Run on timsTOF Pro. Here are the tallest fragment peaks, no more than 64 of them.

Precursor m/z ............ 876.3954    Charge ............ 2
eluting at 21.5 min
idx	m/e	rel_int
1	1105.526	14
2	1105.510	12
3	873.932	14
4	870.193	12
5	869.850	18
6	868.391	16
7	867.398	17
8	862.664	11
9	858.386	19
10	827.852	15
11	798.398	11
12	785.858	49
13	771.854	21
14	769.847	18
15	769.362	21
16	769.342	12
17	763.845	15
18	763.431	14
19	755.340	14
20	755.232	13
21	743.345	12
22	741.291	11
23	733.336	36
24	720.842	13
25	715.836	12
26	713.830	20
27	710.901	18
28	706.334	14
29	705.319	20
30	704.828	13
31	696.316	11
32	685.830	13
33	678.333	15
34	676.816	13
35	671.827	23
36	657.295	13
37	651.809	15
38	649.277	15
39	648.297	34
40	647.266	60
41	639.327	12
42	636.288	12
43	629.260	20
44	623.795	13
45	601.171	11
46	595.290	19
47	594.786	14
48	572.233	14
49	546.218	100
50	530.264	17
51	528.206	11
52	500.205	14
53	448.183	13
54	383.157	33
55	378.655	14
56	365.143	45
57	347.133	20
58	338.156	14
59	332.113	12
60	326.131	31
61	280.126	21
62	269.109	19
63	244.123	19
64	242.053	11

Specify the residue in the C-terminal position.
Y = tyrosine.

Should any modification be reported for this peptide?
Nope.

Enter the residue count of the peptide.
The peptide is 16 residues long.

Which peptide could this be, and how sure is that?
  VDQPRTTGSYTYGGSY	0.99

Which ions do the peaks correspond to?
y5 546.218 | y6 647.266 | b15++ 785.858 | y4-H2O 365.143 | b14-H2O++ 733.336 | y4 383.157 | y3 326.131 | b13++ 713.830 | y6-H2O 629.260 | y13++ 705.319 | b11-H2O++ isotope 595.290 | y2 269.109 | y14++ isotope 769.847 | precursor-H2O++ 867.398 | b10 1105.526 | b11-H2O++ 594.786 | b12-NH3++ 676.816 | b13-H2O++ 704.828 | y14++ 769.342 | b7 798.398 | y13-H2O++ 696.316 | y5-H2O 528.206

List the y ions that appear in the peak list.
y2, y3, y4, y5, y6, y13 and y14.

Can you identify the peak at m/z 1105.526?
m/z: 1105.526 | Ion: b10 | Description: the first 10 residues (VDQPRTTGSY), charge 1+

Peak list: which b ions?
b7, b10, b13 and b15.

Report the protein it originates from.
Oleosin (LOC101488878, A0A1S2Y8R4, Cicer arietinum), residues 2 to 17.